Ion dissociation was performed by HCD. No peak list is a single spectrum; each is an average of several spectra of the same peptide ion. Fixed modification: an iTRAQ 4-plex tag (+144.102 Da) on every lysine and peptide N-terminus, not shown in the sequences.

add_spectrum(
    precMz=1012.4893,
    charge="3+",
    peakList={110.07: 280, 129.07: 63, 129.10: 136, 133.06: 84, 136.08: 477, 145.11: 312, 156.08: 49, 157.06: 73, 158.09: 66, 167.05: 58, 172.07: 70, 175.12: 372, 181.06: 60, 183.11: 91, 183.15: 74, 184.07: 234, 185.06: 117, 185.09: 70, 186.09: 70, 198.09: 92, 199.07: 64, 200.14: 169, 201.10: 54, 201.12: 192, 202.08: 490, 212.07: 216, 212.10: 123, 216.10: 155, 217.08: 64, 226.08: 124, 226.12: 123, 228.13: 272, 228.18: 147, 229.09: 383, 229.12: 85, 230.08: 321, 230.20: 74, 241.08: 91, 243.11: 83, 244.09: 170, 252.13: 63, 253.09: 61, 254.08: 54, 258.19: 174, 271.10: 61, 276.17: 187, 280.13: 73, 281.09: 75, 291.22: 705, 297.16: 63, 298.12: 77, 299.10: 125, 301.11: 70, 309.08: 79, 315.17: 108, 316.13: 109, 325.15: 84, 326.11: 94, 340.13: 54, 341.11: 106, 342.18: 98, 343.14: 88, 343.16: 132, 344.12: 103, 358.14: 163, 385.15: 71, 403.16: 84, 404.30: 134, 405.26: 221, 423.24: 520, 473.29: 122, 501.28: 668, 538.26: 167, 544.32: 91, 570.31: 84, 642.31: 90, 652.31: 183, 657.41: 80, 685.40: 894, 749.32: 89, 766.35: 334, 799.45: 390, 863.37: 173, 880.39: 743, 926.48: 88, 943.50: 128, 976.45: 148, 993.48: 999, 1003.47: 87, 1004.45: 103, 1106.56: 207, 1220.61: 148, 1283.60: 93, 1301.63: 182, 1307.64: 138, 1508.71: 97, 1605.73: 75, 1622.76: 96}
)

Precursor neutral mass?
It comes to 3034.446 Da, via (m/z − 1.00728) × 3.

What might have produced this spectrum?
LNEALNGSGANDINSNSNILNNNDFTR (almost certain, 99%)

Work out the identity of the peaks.
129.07 int. GA, 145.11 whole tag, 158.09 y(1)-NH3, 172.07 int. NG, 175.12 y(1), 184.07 int. NS-H2O, 186.09 int. AN, 198.09 int. SGA-H2O, 200.14 int. LN-CO, 201.10 int. NN-CO, 201.12 int. DI-CO, 202.08 int. NS, 216.10 int. SGA, 226.08 int. NE-H2O, 228.13 int. LN, 229.09 int. NN, 229.12 int. DI, 230.08 int. ND, 230.20 a(1), 243.11 int. GAN, 244.09 int. NE, 258.19 b(1), 276.17 y(2), 297.16 int. INS-H2O, 298.12 int. NSN-H2O, 301.11 int. AND, 315.17 int. INS, 316.13 int. NSN, 342.18 int. LNN, 343.14 int. NNN, 343.16 int. NDI, 344.12 int. NND, 358.14 int. GAND, 403.16 int. NSNS, 423.24 y(3), 473.29 a(3), 501.28 b(3), 538.26 y(4), 652.31 y(5), 657.41 a(5), 685.40 b(5), 749.32 y(6)-NH3, 766.35 y(6), 799.45 b(6), 863.37 y(7)-NH3, 880.39 y(7), 943.50 b(8), 976.45 y(8)-NH3, 993.48 y(8), 1106.56 y(9), 1220.61 y(10), 1283.60 b(12)-NH3, 1307.64 y(11), 1508.71 y(13), 1605.73 y(14)-NH3, 1622.76 y(14)

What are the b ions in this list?
b1, b3, b5, b6 and b8.

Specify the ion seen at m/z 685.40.
m/z 685.40, ion b(5), the first 5 residues (LNEAL), charge 1+.